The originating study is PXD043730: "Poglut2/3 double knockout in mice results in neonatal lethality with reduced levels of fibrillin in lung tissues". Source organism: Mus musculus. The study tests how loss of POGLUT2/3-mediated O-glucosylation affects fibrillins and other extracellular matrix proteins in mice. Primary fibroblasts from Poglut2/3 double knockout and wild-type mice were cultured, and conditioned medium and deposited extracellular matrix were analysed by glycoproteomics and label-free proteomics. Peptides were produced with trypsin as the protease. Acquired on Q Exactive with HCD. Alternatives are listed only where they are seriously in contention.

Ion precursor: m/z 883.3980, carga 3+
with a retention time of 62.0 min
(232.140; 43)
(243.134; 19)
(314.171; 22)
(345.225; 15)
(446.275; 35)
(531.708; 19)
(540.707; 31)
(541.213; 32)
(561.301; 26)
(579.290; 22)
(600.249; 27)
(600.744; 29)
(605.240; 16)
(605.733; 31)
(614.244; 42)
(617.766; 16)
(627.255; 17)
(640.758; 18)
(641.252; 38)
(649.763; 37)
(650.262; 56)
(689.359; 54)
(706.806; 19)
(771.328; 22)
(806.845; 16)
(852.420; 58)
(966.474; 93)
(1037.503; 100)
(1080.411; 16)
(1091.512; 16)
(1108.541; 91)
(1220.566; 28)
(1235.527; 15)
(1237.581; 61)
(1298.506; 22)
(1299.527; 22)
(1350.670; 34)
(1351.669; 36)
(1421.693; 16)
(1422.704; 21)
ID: QM[Oxidation]REM[Oxidation]EENFALEAANYQDTIGR 0.99
Modified residues: oxidation on M2 and oxidation on M5 | Chemical formula: C109H170N32O41S2 | Calculated monoisotopic mass: 2647.1643 Da | Bond coverage: 13 of 21 | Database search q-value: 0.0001 | Measured neutral mass: 2647.172 Da | Residues the ladder does not order: Q1-N8, G21-R22
Ions assigned:
(232.140; 43) [y2]
(243.134; 19) [int LE]
(314.171; 22) [int ALE]
(345.225; 15) [y3]
(446.275; 35) [y4]
(531.708; 19) [b8-H2O++]
(540.707; 31) [b8++]
(541.213; 32) [b8++ iso1]
(561.301; 26) [y5]
(579.290; 22) [none]
(600.249; 27) [none]
(600.744; 29) [none]
(605.240; 16) [b9-H2O++]
(605.733; 31) [b9-NH3++]
(614.244; 42) [b9++]
(617.766; 16) [none]
(627.255; 17) [none]
(640.758; 18) [b10-H2O++]
(641.252; 38) [b10-NH3++]
(649.763; 37) [b10++]
(650.262; 56) [b10++ iso1]
(689.359; 54) [y6]
(706.806; 19) [none]
(771.328; 22) [none]
(806.845; 16) [none]
(852.420; 58) [y7]
(966.474; 93) [y8]
(1037.503; 100) [y9]
(1080.411; 16) [b8]
(1091.512; 16) [y10-NH3]
(1108.541; 91) [y10]
(1220.566; 28) [y11-NH3]
(1235.527; 15) [none]
(1237.581; 61) [y11]
(1298.506; 22) [b10]
(1299.527; 22) [none]
(1350.670; 34) [y12]
(1351.669; 36) [y12 iso1]
(1421.693; 16) [y13]
(1422.704; 21) [y13 iso1]